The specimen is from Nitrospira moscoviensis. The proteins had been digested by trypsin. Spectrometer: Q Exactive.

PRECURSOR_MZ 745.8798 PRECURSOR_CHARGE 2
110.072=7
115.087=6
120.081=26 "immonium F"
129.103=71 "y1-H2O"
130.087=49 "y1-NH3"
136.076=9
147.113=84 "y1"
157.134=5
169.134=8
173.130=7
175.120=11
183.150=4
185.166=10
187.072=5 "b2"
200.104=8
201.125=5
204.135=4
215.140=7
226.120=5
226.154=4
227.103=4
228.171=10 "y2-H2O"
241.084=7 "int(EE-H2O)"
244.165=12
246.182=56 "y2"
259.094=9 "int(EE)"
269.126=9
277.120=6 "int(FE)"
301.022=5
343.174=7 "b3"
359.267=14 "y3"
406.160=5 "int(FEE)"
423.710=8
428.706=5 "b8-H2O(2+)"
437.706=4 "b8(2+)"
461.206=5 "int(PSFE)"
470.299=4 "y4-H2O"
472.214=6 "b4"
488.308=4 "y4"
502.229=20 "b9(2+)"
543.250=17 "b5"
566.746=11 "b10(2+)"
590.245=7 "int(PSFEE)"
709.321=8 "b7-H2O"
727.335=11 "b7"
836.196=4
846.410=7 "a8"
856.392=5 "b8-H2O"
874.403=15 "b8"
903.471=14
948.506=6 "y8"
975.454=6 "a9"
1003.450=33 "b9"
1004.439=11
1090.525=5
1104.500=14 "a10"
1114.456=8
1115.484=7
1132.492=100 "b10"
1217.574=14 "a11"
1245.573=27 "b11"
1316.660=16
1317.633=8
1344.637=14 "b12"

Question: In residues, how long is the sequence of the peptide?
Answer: The peptide has 13 residues.

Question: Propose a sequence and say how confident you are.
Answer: EGREAPSFEEIVK
Probability correct: 0.98

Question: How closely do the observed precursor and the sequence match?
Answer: Error in ppm: +2.5 (calculated m/z 745.8779).